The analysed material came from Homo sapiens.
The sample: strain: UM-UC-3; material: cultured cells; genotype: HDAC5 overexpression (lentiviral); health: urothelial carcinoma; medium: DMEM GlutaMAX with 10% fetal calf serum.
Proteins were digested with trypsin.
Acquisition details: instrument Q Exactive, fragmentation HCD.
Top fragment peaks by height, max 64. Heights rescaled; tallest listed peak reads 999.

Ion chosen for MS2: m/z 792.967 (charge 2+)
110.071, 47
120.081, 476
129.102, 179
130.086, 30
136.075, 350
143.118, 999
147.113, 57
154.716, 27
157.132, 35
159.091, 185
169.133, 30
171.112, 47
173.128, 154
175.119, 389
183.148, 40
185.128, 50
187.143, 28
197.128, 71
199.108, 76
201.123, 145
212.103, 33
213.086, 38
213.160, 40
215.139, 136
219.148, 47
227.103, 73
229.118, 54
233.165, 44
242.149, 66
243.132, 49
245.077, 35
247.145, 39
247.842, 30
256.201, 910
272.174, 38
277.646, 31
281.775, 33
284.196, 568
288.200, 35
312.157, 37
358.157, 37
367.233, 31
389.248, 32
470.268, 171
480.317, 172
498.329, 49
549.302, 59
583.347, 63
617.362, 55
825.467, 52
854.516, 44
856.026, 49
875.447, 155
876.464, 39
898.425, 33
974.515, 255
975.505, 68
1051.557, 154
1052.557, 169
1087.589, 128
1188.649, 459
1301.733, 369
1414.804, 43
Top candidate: (+57.02)-ILITIVEEVETLR
Confidence: 0.75
Alternatives: n/a
Precursor neutral mass: 1583.919 Da
Explained peaks: a1 at 143.118 | b1 at 171.112 | y1 at 175.119 | int(IT-CO) at 187.143 | int(IT-H2O) at 197.128 | int(VE-CO) at 201.123 | int(IV) at 213.160 | int(IT) at 215.139 | int(VE) at 229.118 | a2 at 256.201 | b2 at 284.196 | y2 at 288.200 | y3 at 389.248 | b4-H2O at 480.317 | b4 at 498.329 | y5 at 617.362 | y7 at 875.447 | y8 at 974.515 | y9 at 1087.589 | y10 at 1188.649 | y11 at 1301.733 | y12 at 1414.804